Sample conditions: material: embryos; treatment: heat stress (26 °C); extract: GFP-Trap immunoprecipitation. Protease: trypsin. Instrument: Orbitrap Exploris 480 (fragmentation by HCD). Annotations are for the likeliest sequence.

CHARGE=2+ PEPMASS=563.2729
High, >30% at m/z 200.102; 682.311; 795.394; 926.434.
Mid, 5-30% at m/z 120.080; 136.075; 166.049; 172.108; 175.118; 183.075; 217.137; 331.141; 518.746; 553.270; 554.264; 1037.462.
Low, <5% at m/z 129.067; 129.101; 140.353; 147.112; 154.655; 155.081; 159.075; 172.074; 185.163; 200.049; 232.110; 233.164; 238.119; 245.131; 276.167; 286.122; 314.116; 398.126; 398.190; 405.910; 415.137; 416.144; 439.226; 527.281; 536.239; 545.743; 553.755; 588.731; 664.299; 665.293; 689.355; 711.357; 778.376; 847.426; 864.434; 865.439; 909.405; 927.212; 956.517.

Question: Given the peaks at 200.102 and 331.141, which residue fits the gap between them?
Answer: The gap equals 131.039 and corresponds to methionine (M), which has a residue mass of 131.040.

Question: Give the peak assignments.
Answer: 136.075 -> Imm-Y, 172.108 -> a2, 175.118 -> y1, 183.075 -> b2-17, 200.102 -> b2, 217.137 -> int MI-28, 245.131 -> int MI, 276.167 -> y2, 314.116 -> b3-17, 331.141 -> b3, 439.226 -> y3, 518.746 -> y8-18(2+), 536.239 -> y4-17, 553.270 -> y4, 554.264 -> prec-18(2+), 664.299 -> y5-18, 682.311 -> y5, 778.376 -> y6-17, 795.394 -> y6, 909.405 -> y7-17, 926.434 -> y7, 1037.462 -> y8-17

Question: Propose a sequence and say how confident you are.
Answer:
#1 AQMIENYTR	0.99

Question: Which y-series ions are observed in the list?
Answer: y1, y2, y3, y4, y5, y6 and y7.

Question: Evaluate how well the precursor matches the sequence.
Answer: The error is +2.5 ppm, given a calculated m/z of 563.2715.

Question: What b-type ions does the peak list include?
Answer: b2 and b3.